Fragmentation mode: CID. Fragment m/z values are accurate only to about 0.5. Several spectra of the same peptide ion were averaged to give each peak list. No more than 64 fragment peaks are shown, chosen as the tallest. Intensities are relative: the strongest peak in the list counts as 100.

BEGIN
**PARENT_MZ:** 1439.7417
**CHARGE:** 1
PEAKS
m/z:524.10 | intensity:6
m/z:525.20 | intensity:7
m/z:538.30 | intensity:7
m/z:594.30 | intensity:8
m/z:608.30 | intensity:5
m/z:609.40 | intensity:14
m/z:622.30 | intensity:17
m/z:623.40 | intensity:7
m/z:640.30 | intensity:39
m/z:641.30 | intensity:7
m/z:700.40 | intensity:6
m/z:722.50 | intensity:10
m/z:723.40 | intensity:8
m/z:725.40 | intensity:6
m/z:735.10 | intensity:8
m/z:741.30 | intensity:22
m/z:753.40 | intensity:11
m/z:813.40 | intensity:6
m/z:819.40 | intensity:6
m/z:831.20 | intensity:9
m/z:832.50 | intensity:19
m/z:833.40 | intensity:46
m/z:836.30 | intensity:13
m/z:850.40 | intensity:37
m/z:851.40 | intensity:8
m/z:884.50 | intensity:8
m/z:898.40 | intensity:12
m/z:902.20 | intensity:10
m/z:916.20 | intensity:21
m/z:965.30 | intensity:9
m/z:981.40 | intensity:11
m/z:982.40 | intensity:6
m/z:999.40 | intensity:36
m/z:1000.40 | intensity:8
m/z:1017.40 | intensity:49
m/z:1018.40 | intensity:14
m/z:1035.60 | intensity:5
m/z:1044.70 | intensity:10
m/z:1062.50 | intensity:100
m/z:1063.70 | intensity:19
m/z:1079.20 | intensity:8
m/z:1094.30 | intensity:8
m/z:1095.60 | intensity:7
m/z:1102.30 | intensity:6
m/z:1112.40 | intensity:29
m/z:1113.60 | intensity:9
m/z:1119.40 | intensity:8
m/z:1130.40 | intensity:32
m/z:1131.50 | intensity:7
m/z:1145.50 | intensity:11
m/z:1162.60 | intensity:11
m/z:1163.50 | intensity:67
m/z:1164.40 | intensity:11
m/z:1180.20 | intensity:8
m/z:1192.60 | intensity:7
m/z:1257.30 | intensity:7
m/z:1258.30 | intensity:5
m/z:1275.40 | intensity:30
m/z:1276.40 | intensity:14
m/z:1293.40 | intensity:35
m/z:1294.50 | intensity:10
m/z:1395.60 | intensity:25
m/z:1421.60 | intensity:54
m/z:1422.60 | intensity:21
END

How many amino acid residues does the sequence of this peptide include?
Its length is 12 residues.

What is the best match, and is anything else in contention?
1. YITPDQLADLYK (confident, 99%)

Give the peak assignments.
609.40 → y5
722.50 → y6
850.40 → y7
965.30 → y8
1062.50 → y9
1163.50 → y10
831.20 → b7
902.20 → b8
1017.40 → b9
1130.40 → b10
1293.40 → b11
832.50 → y7-H2O
833.40 → y7-NH3
1145.50 → y10-H2O
813.40 → b7-H2O
884.50 → b8-H2O
999.40 → b9-H2O
1112.40 → b10-H2O
1275.40 → b11-H2O
1421.60 → p-H2O
851.40 → y7 13C
1000.40 → b9-H2O 13C
1018.40 → b9 13C
1063.70 → y9 13C
1113.60 → b10-H2O 13C
1131.50 → b10 13C
1164.40 → y10 13C
1276.40 → b11-H2O 13C
1294.50 → b11 13C

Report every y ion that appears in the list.
y5, y6, y7, y8, y9 and y10.

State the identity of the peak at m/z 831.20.
What appears at m/z 831.20 is b7, namely the first 7 residues (YITPDQL), charge 1+.

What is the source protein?
Alpha-enolase (Eno1, P04764), residues 270 to 281.